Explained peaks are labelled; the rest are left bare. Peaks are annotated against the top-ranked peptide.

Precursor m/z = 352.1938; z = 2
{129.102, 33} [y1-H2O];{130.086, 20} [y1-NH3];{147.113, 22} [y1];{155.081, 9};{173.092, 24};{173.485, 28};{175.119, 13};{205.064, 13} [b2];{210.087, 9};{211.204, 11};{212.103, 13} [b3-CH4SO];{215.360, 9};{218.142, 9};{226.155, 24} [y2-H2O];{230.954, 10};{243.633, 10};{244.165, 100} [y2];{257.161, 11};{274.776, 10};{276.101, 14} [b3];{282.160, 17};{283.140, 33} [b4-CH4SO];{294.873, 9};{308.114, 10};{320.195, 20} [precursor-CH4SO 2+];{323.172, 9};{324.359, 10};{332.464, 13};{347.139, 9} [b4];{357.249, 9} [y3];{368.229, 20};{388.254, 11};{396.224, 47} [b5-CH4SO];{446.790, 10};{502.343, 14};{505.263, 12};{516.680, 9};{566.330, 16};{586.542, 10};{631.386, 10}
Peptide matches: {"M[+15.9949]GAAIPK": "99%"}
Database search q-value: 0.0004
Source protein: 2-C-methyl-D-erythritol 4-phosphate cytidylyltransferase, chloroplastic (CHLRE_16g679669v5, A8JAC5)
Observed mass: 702.373 Da
Stretches of unproven order: M1-G2

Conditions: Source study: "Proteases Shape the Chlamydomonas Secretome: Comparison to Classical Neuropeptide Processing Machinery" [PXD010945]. The analysed material came from Chlamydomonas reinhardtii. Sample details: material: soluble secretome of mating gametes; extract: SDS-PAGE gel slice, tryptic digest. The digestion used trypsin. The instrument in this experiment was Orbitrap Fusion.